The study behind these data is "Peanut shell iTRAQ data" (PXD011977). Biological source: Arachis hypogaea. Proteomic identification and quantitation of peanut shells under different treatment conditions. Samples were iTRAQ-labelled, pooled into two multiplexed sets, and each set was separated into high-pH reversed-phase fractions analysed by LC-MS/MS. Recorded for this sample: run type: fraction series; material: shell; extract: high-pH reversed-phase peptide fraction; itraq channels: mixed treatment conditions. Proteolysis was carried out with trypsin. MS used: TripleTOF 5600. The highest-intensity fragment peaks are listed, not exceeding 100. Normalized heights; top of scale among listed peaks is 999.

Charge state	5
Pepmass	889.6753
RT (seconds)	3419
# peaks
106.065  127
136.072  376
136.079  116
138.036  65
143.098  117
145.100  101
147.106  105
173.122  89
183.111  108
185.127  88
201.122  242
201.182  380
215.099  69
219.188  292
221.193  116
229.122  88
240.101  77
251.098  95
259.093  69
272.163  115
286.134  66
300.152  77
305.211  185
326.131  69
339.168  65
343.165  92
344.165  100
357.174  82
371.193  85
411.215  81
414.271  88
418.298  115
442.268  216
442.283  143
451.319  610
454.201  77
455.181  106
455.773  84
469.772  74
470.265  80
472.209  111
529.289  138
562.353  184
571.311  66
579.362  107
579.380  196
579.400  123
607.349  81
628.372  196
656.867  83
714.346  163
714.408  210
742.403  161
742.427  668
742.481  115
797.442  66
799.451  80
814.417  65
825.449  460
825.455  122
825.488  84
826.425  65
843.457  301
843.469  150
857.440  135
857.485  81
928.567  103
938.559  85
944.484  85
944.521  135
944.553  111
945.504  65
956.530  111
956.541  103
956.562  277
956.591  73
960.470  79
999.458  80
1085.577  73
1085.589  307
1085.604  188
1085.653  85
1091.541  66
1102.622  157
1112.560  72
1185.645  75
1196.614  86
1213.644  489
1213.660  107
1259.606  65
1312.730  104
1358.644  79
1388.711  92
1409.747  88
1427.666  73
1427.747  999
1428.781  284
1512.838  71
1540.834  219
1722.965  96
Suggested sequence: (+304.21)-HSVNTIEQVDILSALADVALEREDFETSLSDYQK(+304.21)
Reliability: 90%
Error: +11.1 ppm | Matched intensity: 43% | Bonds covered: 15 of 33 | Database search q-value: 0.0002 | Order not shown by the fragments: S2-V3, L12-S28, D31-Y32
Fragment matches: 272.16 internal LSA; 305.21 whole tag; 339.17 internal EQV-H2O; 357.17 internal EQV; 371.19 internal IEQ; 414.27 a(1); 442.27 b(1); 451.32 y(1); 469.77 b(6)-H2O++; 470.27 b(6)-NH3++; 529.29 y(6)++; 562.35 y(2)-NH3; 579.38 y(2); 628.37 b(3); 656.87 b(9)++; 742.43 b(4); 825.46 b(5)-H2O; 826.43 b(5)-NH3; 843.46 b(5); 944.48 y(5); 956.54 b(6); 1085.59 b(7); 1185.65 a(8); 1196.61 b(30)+++; 1213.64 b(8); 1312.73 b(9); 1409.75 b(10)-H2O; 1427.75 b(10); 1512.84 a(11); 1540.83 b(11); 1722.97 b(13)-H2O